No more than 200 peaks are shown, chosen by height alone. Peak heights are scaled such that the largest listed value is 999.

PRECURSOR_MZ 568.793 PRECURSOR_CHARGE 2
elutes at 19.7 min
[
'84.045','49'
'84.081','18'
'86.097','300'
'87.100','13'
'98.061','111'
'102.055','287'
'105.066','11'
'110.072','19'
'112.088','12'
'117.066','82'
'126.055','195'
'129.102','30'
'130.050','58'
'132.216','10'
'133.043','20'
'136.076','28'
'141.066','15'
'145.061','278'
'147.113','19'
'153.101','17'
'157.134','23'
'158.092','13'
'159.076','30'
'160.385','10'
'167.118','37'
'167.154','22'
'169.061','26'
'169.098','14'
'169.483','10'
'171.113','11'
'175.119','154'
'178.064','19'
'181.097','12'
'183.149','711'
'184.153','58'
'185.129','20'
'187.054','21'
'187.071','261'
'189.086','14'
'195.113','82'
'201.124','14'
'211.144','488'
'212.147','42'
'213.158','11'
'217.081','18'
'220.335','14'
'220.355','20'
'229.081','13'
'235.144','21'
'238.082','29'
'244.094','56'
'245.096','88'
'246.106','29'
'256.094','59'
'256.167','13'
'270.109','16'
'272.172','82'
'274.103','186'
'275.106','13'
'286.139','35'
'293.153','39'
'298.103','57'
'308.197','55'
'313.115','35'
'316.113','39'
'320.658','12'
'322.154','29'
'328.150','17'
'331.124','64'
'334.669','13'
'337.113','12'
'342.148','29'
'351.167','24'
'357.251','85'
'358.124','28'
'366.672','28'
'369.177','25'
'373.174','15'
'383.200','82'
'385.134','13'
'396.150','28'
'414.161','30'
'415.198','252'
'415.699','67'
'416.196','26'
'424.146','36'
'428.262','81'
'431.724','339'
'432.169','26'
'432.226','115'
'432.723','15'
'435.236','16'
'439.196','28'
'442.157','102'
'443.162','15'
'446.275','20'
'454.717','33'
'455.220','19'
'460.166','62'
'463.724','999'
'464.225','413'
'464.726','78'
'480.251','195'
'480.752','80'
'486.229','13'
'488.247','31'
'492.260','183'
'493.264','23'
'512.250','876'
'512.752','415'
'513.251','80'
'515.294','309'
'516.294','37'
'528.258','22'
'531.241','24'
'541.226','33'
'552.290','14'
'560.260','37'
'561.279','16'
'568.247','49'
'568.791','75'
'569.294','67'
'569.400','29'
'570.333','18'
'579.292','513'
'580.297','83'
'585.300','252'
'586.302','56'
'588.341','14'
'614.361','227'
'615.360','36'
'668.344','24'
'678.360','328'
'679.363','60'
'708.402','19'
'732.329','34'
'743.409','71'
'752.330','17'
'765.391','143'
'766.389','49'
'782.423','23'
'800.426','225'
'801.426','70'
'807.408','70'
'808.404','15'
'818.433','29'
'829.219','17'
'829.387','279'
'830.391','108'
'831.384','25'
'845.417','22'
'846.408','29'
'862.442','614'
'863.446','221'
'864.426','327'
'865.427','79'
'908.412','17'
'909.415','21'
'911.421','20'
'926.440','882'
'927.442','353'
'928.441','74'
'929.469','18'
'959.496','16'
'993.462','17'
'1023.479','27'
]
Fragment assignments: 84.045 is E-H2O immonium, 86.097 is L/I immonium, 87.100 is L/I immonium isotope, 102.055 is E immonium, 112.088 is R-NH3 immonium, 158.092 is y1-NH3, 167.118 is PP-CO internal, 175.119 is y1, 183.149 is a2, 184.153 is a2 isotope, 189.086 is SE-CO internal, 195.113 is PP internal, 211.144 is b2, 212.147 is b2 isotope, 217.081 is SE internal, 245.096 is PM(ox) internal, 293.153 is y5++, 308.197 is b3, 334.669 is y6-CH4SO++, 342.148 is PPM(ox) internal, 366.672 is y6++, 383.200 is y7-CH4SO++, 415.198 is y7++, 415.699 is y7++ isotope, 431.724 is y8-CH4SO++, 432.226 is y8-CH4SO++ isotope, 454.717 is y8-H2O++, 455.220 is y8-H2O++ isotope, 463.724 is y8++, 464.225 is y8++ isotope, 464.726 is y8++ 2nd isotope, 480.251 is y9-CH4SO++, 480.752 is y9-CH4SO++ isotope, 488.247 is y4, 512.250 is y9++, 512.752 is y9++ isotope, 513.251 is y9++ 2nd isotope, 552.290 is b5, 568.791 is precursor++, 569.294 is precursor++ isotope, 585.300 is y5, 586.302 is y5 isotope, 732.329 is y6, 765.391 is y7-CH4SO, 766.389 is y7-CH4SO isotope, 829.387 is y7, 830.391 is y7 isotope, 862.442 is y8-CH4SO, 863.446 is y8-CH4SO isotope, 909.415 is y8-NH3, 926.440 is y8, 927.442 is y8 isotope, 928.441 is y8 2nd isotope, 959.496 is y9-CH4SO
Peptide: LPPPM(ox)PPSER
P(correct): 99%
Could also be: none
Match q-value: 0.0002 | From protein: Calcium homeostasis endoplasmic reticulum protein (CHERP, Q8IWX8) | Protein's organism: Homo sapiens | Neutral mass: 1135.571 Da | Order not shown by the fragments: P7-E9
Probably co-isolated: SGEGEVSGLM(ox)R, 2+, precursor 569.27. Ions: 145.061 is b2, 274.103 is b3, 322.154 is y2, 331.124 is b4, 435.236 is y3, 460.166 is b5, 492.260 is y4, 579.292 is y5, 678.360 is y6, 807.408 is y7, 864.426 is y8, 993.462 is y9

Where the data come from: Organism(s): Homo sapiens. Sample details: treatment: bait: biotinylated LINC00955 RNA probe. Protease: trypsin. Recorded with HCD fragmentation (instrument: Q Exactive HF).